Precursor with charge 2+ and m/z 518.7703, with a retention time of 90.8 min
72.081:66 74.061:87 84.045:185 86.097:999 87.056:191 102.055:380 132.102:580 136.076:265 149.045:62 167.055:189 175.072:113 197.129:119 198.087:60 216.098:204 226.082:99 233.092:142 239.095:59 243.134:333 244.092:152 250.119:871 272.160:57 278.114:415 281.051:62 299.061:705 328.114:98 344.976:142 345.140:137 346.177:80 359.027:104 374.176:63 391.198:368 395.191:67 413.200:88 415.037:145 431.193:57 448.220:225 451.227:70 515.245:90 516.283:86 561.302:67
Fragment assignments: 132.102 = y_1 +L, 278.114 = b_2 +NY, 391.198 = b_3 +L, 448.220 = b_4 +G, 561.302 = b_5 +L, 243.134 = y_2-18, 431.193 = b_4-17, 87.056 = a_1, 250.119 = a_2, 198.087 = internal TN-18, 216.098 = internal TN, 226.082 = internal NE-18, 244.092 = internal NE, 272.160 = internal GLT, 345.140 = internal TNE, 74.061 = T immonium, 84.045 = E-18 immonium, 86.097 = L/I immonium, 102.055 = E immonium, 136.076 = Y immonium
Candidate peptides: {"NYLGLTNEL": "99%"}
Modifications: none
Elemental formula: C46H73N11O16
Monoisotopic mass: 1035.5237 Da
Explained intensity: 69%
Bonds covered: 5 of 8
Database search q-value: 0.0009
Neutral mass: 1035.526 Da
Stretches of unproven order: N1-Y2, T6-E8

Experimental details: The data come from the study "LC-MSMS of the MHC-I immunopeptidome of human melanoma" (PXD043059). Sample source (organism): Homo sapiens. Recorded for this sample: extract: MHC class I immunoprecipitated peptides. Data were acquired on peptides that had not been treated with a protease. The instrument used was orbitrap.